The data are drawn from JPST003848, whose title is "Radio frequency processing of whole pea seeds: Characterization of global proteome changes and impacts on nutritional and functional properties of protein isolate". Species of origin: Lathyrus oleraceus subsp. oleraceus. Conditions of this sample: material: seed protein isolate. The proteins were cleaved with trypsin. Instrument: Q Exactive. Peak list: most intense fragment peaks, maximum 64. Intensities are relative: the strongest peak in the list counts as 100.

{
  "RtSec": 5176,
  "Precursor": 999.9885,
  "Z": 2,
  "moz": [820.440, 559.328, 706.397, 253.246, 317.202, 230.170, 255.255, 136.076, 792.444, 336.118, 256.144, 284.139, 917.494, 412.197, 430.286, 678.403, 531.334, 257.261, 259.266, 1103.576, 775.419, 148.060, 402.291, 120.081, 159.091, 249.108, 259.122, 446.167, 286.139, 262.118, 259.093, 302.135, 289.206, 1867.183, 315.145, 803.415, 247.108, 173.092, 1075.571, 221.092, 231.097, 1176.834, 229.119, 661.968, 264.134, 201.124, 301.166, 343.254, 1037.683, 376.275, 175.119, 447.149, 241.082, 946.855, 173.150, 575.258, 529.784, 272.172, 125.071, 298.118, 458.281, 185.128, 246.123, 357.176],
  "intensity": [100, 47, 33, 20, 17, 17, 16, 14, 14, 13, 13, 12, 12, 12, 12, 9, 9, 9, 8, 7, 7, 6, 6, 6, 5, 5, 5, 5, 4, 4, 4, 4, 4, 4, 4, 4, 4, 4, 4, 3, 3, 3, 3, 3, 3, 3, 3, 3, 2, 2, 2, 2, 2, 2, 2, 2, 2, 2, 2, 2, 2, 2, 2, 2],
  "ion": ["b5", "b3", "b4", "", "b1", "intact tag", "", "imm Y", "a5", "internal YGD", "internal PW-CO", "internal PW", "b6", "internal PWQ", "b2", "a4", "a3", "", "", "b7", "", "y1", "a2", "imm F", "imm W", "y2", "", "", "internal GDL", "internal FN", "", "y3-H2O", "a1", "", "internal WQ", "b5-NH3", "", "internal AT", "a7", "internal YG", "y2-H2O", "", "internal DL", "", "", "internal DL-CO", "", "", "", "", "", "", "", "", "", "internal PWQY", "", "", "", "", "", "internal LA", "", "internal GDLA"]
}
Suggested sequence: [TMT6plex]-SIEFNPWQYGDLATE
Certainty: confident, 99%
Molecular formula: C89[13C]4H132N19[15N]O29; Calculated mass: 1997.9574 Da; Precursor mass error: +2.5 ppm; Share of listed intensity explained: 77%; Backbone bonds with an ion: 9 of 14; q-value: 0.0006; From protein: Oxysterol-binding protein- protein 3C (KIW84_075905, A0A9D4VV22); Position in protein: 466-480; Neutral mass: 1997.962 Da; Order taken from the database: Q8-A13